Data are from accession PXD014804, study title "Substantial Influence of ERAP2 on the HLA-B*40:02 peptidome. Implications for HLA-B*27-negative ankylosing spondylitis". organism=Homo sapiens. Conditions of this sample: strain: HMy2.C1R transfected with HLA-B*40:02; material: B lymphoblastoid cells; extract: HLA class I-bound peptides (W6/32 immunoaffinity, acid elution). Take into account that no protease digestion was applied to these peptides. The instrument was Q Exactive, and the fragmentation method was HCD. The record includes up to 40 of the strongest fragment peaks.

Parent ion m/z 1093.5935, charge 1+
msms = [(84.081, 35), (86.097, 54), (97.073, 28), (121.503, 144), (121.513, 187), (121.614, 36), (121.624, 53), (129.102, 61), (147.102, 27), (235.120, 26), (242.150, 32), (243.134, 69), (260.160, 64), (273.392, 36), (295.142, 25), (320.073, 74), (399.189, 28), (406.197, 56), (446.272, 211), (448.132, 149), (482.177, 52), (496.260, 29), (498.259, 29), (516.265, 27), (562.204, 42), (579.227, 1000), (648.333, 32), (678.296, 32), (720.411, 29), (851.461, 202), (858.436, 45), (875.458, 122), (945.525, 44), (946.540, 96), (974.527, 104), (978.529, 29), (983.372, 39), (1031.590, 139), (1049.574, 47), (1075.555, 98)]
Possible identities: {"IEYIEARVT": "very strong"}
PTMs: none; Chemical formula: C49H80N12O16; Monoisotopic mass: 1092.5815 Da; Precursor mass error: +4.3 ppm; Cleavages seen: 5 of 8; Order not fixed by the main ion series: I1-E2, I4-E5, A6-R7
Ions assigned: imm(L/I) (86.10); b2 (243.13); b3 (406.20); y4 (446.27); y7 (851.46); b7-NH3 (858.44); b7 (875.46); a8 (946.54); b8 (974.53)